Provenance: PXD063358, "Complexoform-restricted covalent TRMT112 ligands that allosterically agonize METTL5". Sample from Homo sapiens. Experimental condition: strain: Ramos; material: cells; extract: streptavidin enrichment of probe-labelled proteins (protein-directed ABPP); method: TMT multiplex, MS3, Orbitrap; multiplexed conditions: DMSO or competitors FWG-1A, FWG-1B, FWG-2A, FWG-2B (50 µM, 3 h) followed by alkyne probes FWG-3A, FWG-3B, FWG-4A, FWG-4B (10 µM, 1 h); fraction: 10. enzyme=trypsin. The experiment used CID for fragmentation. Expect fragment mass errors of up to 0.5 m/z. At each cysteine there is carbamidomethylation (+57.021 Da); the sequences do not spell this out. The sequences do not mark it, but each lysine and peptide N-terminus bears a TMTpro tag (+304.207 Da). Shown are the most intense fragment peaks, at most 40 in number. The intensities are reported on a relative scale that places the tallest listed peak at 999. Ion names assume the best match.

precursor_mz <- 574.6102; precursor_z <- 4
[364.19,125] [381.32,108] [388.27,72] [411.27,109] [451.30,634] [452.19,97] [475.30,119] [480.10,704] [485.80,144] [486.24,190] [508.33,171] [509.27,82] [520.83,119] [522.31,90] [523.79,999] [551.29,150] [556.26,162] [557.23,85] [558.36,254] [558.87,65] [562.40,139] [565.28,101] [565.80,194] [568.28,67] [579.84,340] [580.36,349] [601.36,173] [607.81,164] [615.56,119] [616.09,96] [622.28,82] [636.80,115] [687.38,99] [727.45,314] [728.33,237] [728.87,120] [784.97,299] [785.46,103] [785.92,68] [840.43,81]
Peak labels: [(451.30, "y1+"), (452.19, "y1+ isotope"), (520.83, "y6++"), (558.36, "b3+"), (579.84, "b6++"), (580.36, "y2+"), (727.45, "y3+"), (784.97, "b10++"), (840.43, "y4+")]
Sequence: GPVPAKPTVLFEK (confidence 99%)
Formula: C90[13C]21H182N18[15N]6O26; Monoisotopic mass: 2294.4184 Da; Explained intensity: 32%; Bonds covered: 7 of 12; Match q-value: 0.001